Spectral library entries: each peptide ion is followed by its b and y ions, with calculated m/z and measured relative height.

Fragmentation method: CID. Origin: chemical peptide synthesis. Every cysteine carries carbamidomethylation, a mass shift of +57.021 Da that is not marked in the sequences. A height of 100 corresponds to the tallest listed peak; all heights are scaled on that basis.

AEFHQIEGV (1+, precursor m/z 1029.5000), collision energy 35
```text
> (304.150,1) "y3"
> (348.155,1) "b3"
> (417.234,1) "y4"
> (485.214,15) "b4"
> (545.293,4) "y5"
> (613.273,66) "b5"
> (682.352,16) "y6"
> (726.357,91) "b6"
> (829.420,28) "y7"
> (855.400,100) "b7"
> (912.421,32) "b8"
> (958.463,1) "y8"
```

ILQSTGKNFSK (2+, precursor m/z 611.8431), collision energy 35
```text
> (227.175,17) "b2"
> (234.145,8) "y2"
> (312.179,1) "y5 2+"
> (340.690,1) "y6 2+"
> (355.234,15) "b3"
> (381.213,8) "y3"
> (391.214,2) "y7 2+"
> (434.730,4) "y8 2+"
> (442.266,4) "b4"
> (495.256,21) "y4"
> (495.274,21) "b9 2+"
> (498.759,92) "y9 2+"
> (538.790,3) "b10 2+"
> (543.314,2) "b5"
> (555.301,92) "y10 2+"
> (600.335,2) "b6"
> (623.351,7) "y5"
> (680.373,44) "y6"
> (728.430,4) "b7"
> (781.420,34) "y7"
> (842.473,5) "b8"
> (868.452,100) "y8"
> (989.541,12) "b9"
> (996.511,40) "y9"
> (1076.573,12) "b10"
> (1109.595,3) "y10"
```

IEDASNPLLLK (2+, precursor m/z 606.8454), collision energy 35
```text
> (243.134,22) "b2"
> (260.197,6) "y2"
> (349.234,1) "y6 2+"
> (358.161,8) "b3"
> (373.281,5) "y3"
> (392.750,1) "y7 2+"
> (428.269,1) "y8 2+"
> (429.198,9) "b4"
> (485.782,1) "y9 2+"
> (486.365,1) "y4"
> (516.230,4) "b5"
> (550.303,5) "y10 2+"
> (583.418,18) "y5"
> (630.273,5) "b6"
> (697.461,12) "y6"
> (727.326,1) "b7"
> (784.493,25) "y7"
> (840.410,4) "b8"
> (855.530,13) "y8"
> (953.494,10) "b9"
> (970.557,100) "y9"
> (1066.578,8) "b10"
> (1099.599,6) "y10"
```

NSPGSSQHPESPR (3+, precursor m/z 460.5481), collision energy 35
```text
> (175.119,1) "y1"
> (202.082,16) "b2"
> (272.172,1) "y2"
> (293.153,4) "y5 2+"
> (299.135,1) "b3"
> (356.156,1) "b4"
> (359.204,1) "y3"
> (361.683,1) "y6 2+"
> (398.173,1) "b8 2+"
> (443.188,8) "b5"
> (469.228,4) "y8 2+"
> (488.246,1) "y4"
> (512.744,4) "y9 2+"
> (530.221,1) "b6"
> (541.255,12) "y10 2+"
> (554.736,1) "b11 2+"
> (585.299,3) "y5"
> (589.781,100) "y11 2+"
> (633.297,1) "y12 2+"
> (722.358,1) "y6"
> (795.338,1) "b8"
> (850.417,1) "y7"
```

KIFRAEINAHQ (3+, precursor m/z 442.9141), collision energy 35
```text
> (147.076,19) "y1"
> (178.090,1) "y3 2+"
> (195.131,1) "b3 2+"
> (235.111,1) "y4 2+"
> (242.186,1) "b2"
> (284.135,4) "y2"
> (291.653,1) "y5 2+"
> (308.700,1) "b5 2+"
> (355.172,2) "y3"
> (356.175,4) "y6 2+"
> (373.221,3) "b6 2+"
> (391.693,2) "y7 2+"
> (429.763,3) "b7 2+"
> (469.215,5) "y4"
> (486.785,2) "b8 2+"
> (522.303,8) "b9 2+"
> (543.278,62) "y9 2+"
> (545.356,2) "b4"
> (582.299,41) "y5"
> (590.833,96) "b10 2+"
> (599.820,100) "y10 2+"
> (616.393,1) "b5"
> (711.342,1) "y6"
> (745.436,1) "b6"
> (782.379,1) "y7"
> (858.520,1) "b7"
> (938.480,1) "y8"
> (972.562,1) "b8"
> (1043.600,3) "b9"
```

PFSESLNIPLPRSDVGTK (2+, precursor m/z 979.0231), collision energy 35
```text
> (305.182,2) "y3"
> (332.160,2) "b3"
> (404.250,7) "y4"
> (461.203,4) "b4"
> (486.777,2) "y9 2+"
> (519.277,2) "y5"
> (535.304,2) "y10 2+"
> (548.235,3) "b5"
> (606.309,2) "y6"
> (661.319,3) "b6"
> (705.409,1) "y13 2+"
> (748.925,7) "y14 2+"
> (762.410,3) "y7"
> (775.362,8) "b7"
> (777.402,3) "b14 2+"
> (813.446,4) "y15 2+"
> (826.936,2) "b15 2+"
> (855.446,3) "b16 2+"
> (856.963,9) "y16 2+"
> (859.463,26) "y8"
> (888.446,29) "b8"
> (905.970,10) "b17 2+"
> (930.497,5) "y17 2+"
> (972.547,1) "y9"
> (985.499,1) "b9"
> (1069.600,100) "y10"
> (1098.583,6) "b10"
> (1182.684,9) "y11"
> (1195.636,2) "b11"
> (1296.727,15) "y12"
> (1351.737,3) "b12"
> (1409.811,3) "y13"
> (1438.769,2) "b13"
> (1496.843,8) "y14"
> (1553.796,25) "b14"
> (1625.886,1) "y15"
> (1652.864,5) "b15"
> (1709.886,1) "b16"
> (1712.918,1) "y16"
> (1810.933,1) "b17"
> (1859.986,1) "y17"
```

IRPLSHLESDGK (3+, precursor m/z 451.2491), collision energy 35
```text
> (147.113,1) "y1"
> (184.126,1) "b3 2+"
> (204.134,32) "y2"
> (240.668,1) "b4 2+"
> (268.122,1) "y5 2+"
> (270.192,4) "b2"
> (284.184,1) "b5 2+"
> (319.161,1) "y3"
> (324.664,1) "y6 2+"
> (352.714,24) "b6 2+"
> (367.245,1) "b3"
> (393.193,4) "y7 2+"
> (406.193,4) "y4"
> (409.256,15) "b7 2+"
> (436.709,1) "y8 2+"
> (480.329,4) "b4"
> (493.251,1) "y9 2+"
> (517.293,8) "b9 2+"
> (535.236,14) "y5"
> (567.361,9) "b5"
> (574.807,100) "b10 2+"
> (603.317,10) "b11 2+"
> (619.828,1) "y11 2+"
> (648.320,17) "y6"
> (704.420,10) "b6"
> (785.379,1) "y7"
> (817.504,2) "b7"
> (872.411,1) "y8"
> (946.547,1) "b8"
> (985.495,1) "y9"
> (1033.579,1) "b9"
```